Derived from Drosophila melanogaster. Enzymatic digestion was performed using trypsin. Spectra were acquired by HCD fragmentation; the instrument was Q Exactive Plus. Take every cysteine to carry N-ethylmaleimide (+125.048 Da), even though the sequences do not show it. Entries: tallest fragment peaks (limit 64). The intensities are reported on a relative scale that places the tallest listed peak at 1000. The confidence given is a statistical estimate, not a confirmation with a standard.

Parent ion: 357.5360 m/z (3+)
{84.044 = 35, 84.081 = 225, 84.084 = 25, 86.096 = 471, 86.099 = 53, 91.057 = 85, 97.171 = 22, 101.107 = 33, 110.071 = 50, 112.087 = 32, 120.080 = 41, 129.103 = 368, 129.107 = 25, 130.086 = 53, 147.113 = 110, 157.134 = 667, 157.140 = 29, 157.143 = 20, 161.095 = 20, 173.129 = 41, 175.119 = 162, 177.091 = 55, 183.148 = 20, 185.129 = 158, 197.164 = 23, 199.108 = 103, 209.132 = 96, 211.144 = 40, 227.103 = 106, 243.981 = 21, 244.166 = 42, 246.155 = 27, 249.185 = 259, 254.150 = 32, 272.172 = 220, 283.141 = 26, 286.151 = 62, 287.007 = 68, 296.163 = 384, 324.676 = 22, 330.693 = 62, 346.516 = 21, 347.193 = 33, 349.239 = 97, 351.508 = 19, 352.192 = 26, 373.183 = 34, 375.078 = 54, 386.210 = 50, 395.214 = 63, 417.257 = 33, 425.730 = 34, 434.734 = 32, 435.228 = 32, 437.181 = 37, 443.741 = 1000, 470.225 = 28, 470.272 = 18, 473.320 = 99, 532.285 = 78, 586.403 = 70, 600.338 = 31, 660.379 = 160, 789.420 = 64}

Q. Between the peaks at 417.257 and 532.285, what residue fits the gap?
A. Gap: 115.028 | Match: aspartate (D) | Residue mass: 115.027

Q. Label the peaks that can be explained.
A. 175.12 y1; 417.26 y3; 209.13 y3 2+; 532.29 y4; 660.38 y5; 330.69 y5 2+; 789.42 y6; 395.21 y6 2+; 443.74 y7 2+; 296.16 y7 3+; 185.13 b2; 386.21 y6-H2O 2+; 434.73 y7-H2O 2+; 435.23 y7-NH3 2+; 157.13 a2; 183.15 internal LP-CO; 199.11 internal PE-CO; 211.14 internal LP; 227.10 internal PE; 470.23 internal PEKD; 84.04 imm(E-H2O); 84.08 imm(K-NH3); 86.10 imm(L/I); 101.11 imm(K); 112.09 imm(R-NH3)

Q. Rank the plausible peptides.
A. ALPEKDNKR
Reliability: almost certain
Not ruled out: none in contention